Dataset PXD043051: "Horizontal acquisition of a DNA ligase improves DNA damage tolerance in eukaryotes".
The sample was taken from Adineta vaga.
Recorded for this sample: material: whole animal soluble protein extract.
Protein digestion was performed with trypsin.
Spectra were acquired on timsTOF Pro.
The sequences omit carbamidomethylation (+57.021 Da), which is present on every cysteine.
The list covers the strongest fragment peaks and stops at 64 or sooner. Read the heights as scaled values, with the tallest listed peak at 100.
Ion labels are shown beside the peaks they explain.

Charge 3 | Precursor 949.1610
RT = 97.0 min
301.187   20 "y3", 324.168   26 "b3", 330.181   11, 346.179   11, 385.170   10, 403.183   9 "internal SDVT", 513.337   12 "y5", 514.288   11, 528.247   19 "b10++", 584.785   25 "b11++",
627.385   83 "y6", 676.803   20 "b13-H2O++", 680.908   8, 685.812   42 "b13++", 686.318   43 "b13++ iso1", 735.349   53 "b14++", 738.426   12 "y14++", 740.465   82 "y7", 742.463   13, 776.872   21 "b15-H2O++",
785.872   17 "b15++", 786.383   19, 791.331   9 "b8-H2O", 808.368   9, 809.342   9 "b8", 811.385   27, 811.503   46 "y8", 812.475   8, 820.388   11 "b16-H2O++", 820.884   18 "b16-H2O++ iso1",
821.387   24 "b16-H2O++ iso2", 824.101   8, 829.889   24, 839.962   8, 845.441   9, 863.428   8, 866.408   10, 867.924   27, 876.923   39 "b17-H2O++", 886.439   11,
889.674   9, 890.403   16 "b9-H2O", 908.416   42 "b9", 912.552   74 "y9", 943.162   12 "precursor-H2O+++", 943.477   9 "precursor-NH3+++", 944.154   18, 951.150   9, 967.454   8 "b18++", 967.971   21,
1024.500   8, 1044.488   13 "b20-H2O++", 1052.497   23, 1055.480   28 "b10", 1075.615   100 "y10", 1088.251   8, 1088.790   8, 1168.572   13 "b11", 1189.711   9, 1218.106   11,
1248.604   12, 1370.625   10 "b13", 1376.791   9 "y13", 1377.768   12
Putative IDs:
#1 SHVPEDGSVFLSDVTSLYTALNVIGPK | almost certain
Molecular formula: C128H201N31O42
Precursor mass error: +2.3 ppm
Cleavages seen: 15 of 26
Order not fixed by the main ion series: S1-V3, P4-S8, S12-D13, S16-L17, V23-I24, G25-K27